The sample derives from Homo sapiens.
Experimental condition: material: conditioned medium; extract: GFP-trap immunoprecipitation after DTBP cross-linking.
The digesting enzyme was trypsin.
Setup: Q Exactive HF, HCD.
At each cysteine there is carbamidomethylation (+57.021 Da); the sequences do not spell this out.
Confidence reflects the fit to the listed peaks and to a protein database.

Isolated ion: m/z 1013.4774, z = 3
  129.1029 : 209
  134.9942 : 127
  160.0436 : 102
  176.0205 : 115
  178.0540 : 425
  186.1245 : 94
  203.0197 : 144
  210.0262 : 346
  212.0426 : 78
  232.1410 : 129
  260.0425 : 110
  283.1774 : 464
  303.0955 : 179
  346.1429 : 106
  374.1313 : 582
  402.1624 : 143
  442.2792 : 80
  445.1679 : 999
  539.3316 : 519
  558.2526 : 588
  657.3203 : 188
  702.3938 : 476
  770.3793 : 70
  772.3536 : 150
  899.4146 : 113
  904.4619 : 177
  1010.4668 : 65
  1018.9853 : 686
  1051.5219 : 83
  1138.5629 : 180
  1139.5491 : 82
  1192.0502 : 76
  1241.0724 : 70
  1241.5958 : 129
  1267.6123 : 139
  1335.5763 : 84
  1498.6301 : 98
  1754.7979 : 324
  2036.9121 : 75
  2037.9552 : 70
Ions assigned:
mz,ion
232.1410,y2
442.2792,y4
539.3316,y5
702.3938,y6
904.4619,y8
1051.5219,y9
1138.5629,y10
1267.6123,y11
1754.7979,y15
1018.9853,y18^2+
1241.0724,y22^2+
303.0955,b3
374.1313,b4
445.1679,b5
558.2526,b6
657.3203,b7
772.3536,b8
1010.4668,y18-NH3^2+
186.1245,internal-GK
283.1774,internal-PGK
346.1429,internal-VDM
Sequence: [+43.0058]-SGDAAIVDMVPGKPMCVESFSDYPPLGR (90%)
Elemental formula: C131H204N34O43S3
Error: +3.9 ppm
Explained intensity: 71%
Precursor neutral mass: 3037.410 Da
Residues the ladder does not order: S1-D3, M9-V10, P11-K13, P14-V17, S21-D22, P25-L26, G27-R28